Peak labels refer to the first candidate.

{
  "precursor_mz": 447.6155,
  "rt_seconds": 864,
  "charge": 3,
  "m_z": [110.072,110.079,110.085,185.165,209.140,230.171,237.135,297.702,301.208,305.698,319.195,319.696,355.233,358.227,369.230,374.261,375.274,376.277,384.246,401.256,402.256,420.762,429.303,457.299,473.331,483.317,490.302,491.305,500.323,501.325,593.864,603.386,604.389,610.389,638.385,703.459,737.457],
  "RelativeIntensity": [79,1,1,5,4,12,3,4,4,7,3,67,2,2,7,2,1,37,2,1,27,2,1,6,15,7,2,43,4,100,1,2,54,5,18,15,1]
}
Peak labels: 501.325: b3; 110.072: imm H; 319.696: b4^2+; 604.389: y3; 491.305: y2; 376.277: y1; 402.256: b2; 638.385: b4; 473.331: a3; 703.459: y4; 230.171: tag ion; 483.317: b3-18; 369.230: b5^2+; 610.389: a4; 301.208: b1; 209.140: internal VH-28; 237.135: internal VH; 420.762: y5^2+; 384.246: b2-18; 374.261: a2; 737.457: b5
Best match: (tmt)-ATVHVIDK(tmt)
Chance of being right: 99%
Mods: a TMT 6/10/11-plex tag on the N-terminus and a TMT 6/10/11-plex tag on K8
Intensity explained: 92%
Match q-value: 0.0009
Protein match: FAS1 domain-containing protein (CHLRE_12g492700v5, A0A2K3D1W1)
Species: Chlamydomonas reinhardtii
Measured neutral mass: 1339.825 Da

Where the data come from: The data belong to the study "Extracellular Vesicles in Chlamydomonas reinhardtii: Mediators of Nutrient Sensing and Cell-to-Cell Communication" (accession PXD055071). The biological source of the sample is Chlamydomonas reinhardtii. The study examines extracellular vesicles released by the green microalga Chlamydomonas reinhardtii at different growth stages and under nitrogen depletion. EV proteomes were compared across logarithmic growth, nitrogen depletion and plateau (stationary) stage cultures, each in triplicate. Sample details: material: extracellular vesicles from culture medium. For digestion, trypsin was used. Spectra were recorded on Orbitrap Fusion using HCD fragmentation.